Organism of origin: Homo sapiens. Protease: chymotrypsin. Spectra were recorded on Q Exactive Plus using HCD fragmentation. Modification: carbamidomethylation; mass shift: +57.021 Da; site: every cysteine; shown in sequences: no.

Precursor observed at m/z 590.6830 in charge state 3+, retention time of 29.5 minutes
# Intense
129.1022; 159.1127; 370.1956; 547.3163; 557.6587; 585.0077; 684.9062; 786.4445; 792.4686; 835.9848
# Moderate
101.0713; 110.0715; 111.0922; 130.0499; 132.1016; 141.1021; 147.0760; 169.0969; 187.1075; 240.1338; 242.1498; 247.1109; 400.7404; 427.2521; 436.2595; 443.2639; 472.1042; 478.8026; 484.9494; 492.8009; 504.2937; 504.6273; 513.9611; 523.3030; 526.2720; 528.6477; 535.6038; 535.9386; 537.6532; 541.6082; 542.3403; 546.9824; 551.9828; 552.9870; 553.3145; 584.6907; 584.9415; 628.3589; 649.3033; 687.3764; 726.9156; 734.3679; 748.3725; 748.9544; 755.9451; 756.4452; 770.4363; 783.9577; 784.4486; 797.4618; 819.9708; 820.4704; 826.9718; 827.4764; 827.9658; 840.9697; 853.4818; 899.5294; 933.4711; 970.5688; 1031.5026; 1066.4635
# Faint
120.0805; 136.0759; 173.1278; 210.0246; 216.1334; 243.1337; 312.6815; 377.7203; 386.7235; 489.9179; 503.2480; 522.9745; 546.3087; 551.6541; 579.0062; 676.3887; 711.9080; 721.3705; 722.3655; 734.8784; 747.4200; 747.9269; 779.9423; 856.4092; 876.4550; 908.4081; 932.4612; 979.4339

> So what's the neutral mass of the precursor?
The calculation (m/z − 1.00728) × 3 returns 1769.027 Da.

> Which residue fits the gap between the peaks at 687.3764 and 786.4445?
The peaks are 99.0681 apart, matching valine (V) with residue mass 99.0684.

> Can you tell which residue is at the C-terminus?
L/I = leucine or isoleucine.

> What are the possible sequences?
VSSKNRKAIVERAAQL - 99%

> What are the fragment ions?
835.9848 y15++ | 792.4686 y14++ | 557.6587 y15+++ | 786.4445 y7 | 684.9062 b12++ | 585.0077 parent-NH3+++ | 159.1127 a2 | 820.4704 b15++ isotope | 492.8009 b9++ | 528.6477 y14+++ | 827.4764 y15-NH3++ | 187.1075 b2 | 748.9544 y13++ | 687.3764 y6 | 819.9708 b15++ | 899.5294 y8 | 132.1016 y1 | 970.5688 y9 | 436.2595 b8++ | 756.4452 b14++ isotope | 427.2521 b8-H2O++ | 783.9577 y14-NH3++ | 755.9451 b14++ | 542.3403 b10++ | 169.0969 b2-H2O | 400.7404 b7++ | 101.0713 immonium Q | 242.1498 y2-H2O | 676.3887 b12-NH3++ | 216.1334 internal-SK | 243.1337 y2-NH3 | 711.9080 b13-NH3++